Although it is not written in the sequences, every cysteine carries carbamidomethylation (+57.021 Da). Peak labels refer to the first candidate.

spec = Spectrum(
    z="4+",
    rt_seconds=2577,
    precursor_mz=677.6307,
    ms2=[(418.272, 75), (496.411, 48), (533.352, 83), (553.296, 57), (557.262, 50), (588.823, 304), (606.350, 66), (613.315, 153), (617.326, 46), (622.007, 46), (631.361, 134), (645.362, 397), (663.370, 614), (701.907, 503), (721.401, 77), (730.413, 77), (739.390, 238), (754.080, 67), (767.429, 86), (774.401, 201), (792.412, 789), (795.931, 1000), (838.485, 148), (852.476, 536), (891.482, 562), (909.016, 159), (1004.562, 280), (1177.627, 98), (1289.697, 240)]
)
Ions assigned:
418.27 y(4)
606.35 y(6)
663.37 y(7)
792.41 y(8)
891.48 y(9)
1004.56 y(10)
533.35 b(4)
553.30 b(10)++
588.82 b(11)++
1289.70 b(12)
645.36 b(12)++
701.91 b(13)++
767.43 b(14)++
795.93 b(15)++
852.48 b(16)++
909.02 b(17)++
774.40 y(8)-H2O
Peptide matches:
  KLKYPSTGTEAILMGILVEGTSTVAK: 99%
PTMs: none
Chemical formula: C121H207N29O38S
Error: +2.2 ppm
Bonds covered: 13 of 25
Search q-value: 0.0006
Residues whose order the peaks leave open: K1-Y4, P5-E10, T21-S22, T23-K26

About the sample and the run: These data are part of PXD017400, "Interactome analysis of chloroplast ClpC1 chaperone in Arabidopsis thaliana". The analysed material came from Arabidopsis thaliana. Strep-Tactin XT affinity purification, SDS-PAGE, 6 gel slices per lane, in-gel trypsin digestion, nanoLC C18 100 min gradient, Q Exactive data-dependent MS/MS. Conditions of this sample: material: rosette leaf, StrepTactin affinity eluate. The proteins were cleaved with trypsin. For these measurements the instrument was Q Exactive.